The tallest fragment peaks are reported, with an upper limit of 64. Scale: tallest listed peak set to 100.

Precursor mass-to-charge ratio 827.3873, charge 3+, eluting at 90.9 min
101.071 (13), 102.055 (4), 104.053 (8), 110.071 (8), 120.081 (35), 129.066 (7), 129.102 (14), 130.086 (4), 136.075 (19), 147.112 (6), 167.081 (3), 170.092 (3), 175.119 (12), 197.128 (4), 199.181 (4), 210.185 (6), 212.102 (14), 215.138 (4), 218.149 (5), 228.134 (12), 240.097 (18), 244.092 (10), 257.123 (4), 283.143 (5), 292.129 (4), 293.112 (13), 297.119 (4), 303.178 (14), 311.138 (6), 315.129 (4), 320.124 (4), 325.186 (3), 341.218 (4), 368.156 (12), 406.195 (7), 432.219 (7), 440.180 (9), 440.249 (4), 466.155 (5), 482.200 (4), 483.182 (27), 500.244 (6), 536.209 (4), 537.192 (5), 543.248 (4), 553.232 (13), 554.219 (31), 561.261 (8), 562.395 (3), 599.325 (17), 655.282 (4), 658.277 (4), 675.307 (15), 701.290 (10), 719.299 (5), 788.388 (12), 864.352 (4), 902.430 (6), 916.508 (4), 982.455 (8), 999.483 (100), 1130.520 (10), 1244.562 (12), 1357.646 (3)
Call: EQQNAFYEILNMPNLNEEQR
Probability: 0.99
Mods: none | Formula: C106H162N30O37S | Theoretical neutral mass: 2479.1438 Da | Error: -1.5 ppm | Backbone bonds with an ion: 11 of 19 | Protein match: Immunoglobulin G-binding protein A (spa, P38507) | Organism: Staphylococcus aureus | Neutral mass: 2479.140 Da | Order taken from the database: E1-I9
Marked peaks: 999.483 is y8, 120.081 is imm F, 554.219 is b5-NH3, 483.182 is b4-NH3, 136.075 is imm Y, 240.097 is b2-H2O, 675.307 is y5, 303.178 is y2, 212.102 is int. PN, 553.232 is b5-H2O, 293.112 is int. YE, 101.071 is imm Q, 788.388 is y6, 1244.562 is y10, 368.156 is b3-H2O, 175.119 is y1, 228.134 is int. LN, 244.092 is int. NE, 701.290 is b6-NH3, 1130.520 is y9, 440.180 is int. FYE, 104.053 is imm M, 982.455 is y8-NH3, 561.261 is y4, 432.219 is y3, 406.195 is int. YEI, 500.244 is y8^2, 902.430 is y7, 311.138 is int. FY, 283.143 is int. FY-CO, 102.055 is a1, 482.200 is b4-H2O, 543.248 is y4-H2O, 341.218 is int. ILN, 257.123 is int. QQ, 864.352 is b7-NH3, 658.277 is y5-NH3, 1357.646 is y11, 325.186 is int. PNL

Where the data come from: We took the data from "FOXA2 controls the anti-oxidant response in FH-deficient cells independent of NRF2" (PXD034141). The analysed material came from Mus musculus. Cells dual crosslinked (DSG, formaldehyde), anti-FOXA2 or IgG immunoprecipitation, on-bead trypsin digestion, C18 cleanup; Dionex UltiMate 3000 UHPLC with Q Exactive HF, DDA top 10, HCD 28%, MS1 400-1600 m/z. Recorded for this sample: strain: Fh1fl/fl cell line; material: cells; genotype: wild type (Fh1 floxed); time: 48 hours culture; extract: RIME immunoprecipitation, on-bead tryptic digest. Protein digestion was performed with trypsin. Fragmentation by HCD; spectra measured on Q Exactive HF.